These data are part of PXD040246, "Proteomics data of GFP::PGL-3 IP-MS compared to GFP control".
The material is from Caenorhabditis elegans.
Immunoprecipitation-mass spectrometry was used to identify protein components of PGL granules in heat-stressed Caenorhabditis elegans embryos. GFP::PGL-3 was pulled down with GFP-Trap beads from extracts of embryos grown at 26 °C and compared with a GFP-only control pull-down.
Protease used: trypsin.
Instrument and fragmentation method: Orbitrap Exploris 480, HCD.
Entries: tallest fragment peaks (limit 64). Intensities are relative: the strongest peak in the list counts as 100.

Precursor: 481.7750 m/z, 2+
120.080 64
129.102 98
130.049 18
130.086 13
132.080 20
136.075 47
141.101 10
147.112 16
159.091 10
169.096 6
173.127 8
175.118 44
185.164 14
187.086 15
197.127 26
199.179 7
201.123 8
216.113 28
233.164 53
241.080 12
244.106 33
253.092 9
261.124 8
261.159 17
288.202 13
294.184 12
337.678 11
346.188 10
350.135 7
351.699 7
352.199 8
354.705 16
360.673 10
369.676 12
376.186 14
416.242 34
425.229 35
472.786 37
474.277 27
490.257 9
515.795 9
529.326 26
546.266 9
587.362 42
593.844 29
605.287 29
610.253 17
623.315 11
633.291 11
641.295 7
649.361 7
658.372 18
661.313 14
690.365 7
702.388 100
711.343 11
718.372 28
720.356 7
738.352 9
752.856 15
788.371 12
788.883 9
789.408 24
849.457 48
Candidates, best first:
1. IFDLGNKR (98%)
Molecular formula: C43H71N13O12
Precursor error: +1.0 ppm
Bond coverage: 5 of 7
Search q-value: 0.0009
Source protein: Large ribosomal subunit protein uL16 (rpl-10L, Q09533)
Residues: 33-40
Organism: Caenorhabditis elegans
Stretches of unproven order: G5-K7
Peak identities:
120.080	F immonium
175.118	y1
233.164	a2
261.159	b2
294.184	y5 2+
351.699	y6 2+
376.186	b3
425.229	y7 2+
474.277	y4
587.362	y5
702.388	y6
849.457	y7